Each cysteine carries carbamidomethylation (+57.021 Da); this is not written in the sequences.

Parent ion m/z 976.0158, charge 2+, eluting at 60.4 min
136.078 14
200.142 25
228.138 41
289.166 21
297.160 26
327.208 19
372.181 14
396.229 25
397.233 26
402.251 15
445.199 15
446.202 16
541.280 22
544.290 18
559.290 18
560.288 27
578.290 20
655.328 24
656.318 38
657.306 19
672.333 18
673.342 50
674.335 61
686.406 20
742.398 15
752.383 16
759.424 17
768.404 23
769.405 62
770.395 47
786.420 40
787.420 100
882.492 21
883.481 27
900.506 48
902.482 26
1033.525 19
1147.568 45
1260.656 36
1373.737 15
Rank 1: LTYAEILNMTDGQVLGGR
Match confidence: fairly high
Modifications: none; Chemical formula: C84H139N23O28S; Theoretical neutral mass: 1949.9881 Da; Precursor error: +14.8 ppm; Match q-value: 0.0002; Source protein: CBS domain-containing protein (BTBSAS_10193, A0A1D2KCF5); Organism: Brochothrix thermosphacta; Stretches of unproven order: L1-Y3, A4-E5, T10-D11, G12-V14, G16-R18
Peak identities: y3 +GGR at 289.166; y4 +L at 402.251; y7 +GQV at 686.406; y9 +TD at 902.482; y10 +M at 1033.525; y11 +N at 1147.568; y12 +L at 1260.656; y13 +I at 1373.737; y15++ +AE at 787.420; b5 at 578.290; internal-LGG at 228.138; internal-VLGG at 327.208; imm(Y) at 136.078

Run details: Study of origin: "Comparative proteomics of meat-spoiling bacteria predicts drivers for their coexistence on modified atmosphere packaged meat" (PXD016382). Sample details: material: bacterial cells; medium: meat simulation medium; time: exponential growth phase. Protein cleavage by trypsin. Spectra were acquired by HCD fragmentation; the instrument was Q Exactive HF-X.